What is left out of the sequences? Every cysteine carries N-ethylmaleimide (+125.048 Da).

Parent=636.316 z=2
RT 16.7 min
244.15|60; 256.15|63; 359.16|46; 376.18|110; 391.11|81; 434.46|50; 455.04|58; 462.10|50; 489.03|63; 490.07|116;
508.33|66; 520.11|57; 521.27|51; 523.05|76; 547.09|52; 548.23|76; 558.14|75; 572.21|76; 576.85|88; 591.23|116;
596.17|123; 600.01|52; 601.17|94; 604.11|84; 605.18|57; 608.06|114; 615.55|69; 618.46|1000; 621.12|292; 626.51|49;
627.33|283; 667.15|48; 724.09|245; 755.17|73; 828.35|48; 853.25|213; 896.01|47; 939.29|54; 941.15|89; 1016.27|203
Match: VGVYEGAGYTQK
Confidence: very strong, 99%
Share of listed intensity explained: 35% | Bonds covered: 7 of 11 | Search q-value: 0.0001
Peak labels: y3 (376.18) | y5 (596.17) | y6 (667.15) | y7 (724.09) | y8 (853.25) | y9 (1016.27) | y10^2 (558.14) | b3 (256.15) | b5 (548.23) | y3-NH3 (359.16) | a4 (391.11) | a5 (520.11) | precursor-H2O^2 (627.33)

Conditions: Enzyme used for proteolysis: trypsin. Mass spectrometer Orbitrap Fusion Lumos, fragmentation CID. The fragment scans are low resolution (about ±0.5 m/z).